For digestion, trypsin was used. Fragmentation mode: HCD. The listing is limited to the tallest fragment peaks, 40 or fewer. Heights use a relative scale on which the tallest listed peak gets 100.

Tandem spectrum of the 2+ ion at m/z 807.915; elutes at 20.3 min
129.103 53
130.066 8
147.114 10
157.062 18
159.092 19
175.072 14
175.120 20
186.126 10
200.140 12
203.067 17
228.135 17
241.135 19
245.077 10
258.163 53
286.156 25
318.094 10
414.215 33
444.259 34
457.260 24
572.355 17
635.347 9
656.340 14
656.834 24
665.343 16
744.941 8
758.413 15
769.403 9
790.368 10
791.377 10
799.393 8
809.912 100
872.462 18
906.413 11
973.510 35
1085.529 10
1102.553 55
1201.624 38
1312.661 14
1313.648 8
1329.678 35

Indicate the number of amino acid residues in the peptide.
Its length is 14 residues.

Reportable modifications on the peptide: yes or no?
No modification to report.

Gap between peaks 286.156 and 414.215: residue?
The difference is 128.059, which corresponds to glutamine (Q), residue mass 128.059.

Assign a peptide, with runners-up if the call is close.
WVQVETNGEKPTAR [very strong, 99%]

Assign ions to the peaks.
{"y10": 1102.553, "a2": 258.163, "y11": 1201.624, "y12": 1329.678, "y9": 973.510, "y4": 444.259, "b3": 414.215, "b2": 286.156, "y12-NH3++": 656.834, "y1": 175.120, "imm. W": 159.092, "y8": 872.462, "int. VQ": 228.135, "y5": 572.355, "y12++": 665.343, "y7": 758.413, "y12-NH3": 1312.661, "y12-H2O++": 656.340, "int. VQ-CO": 200.140, "y10-NH3": 1085.529}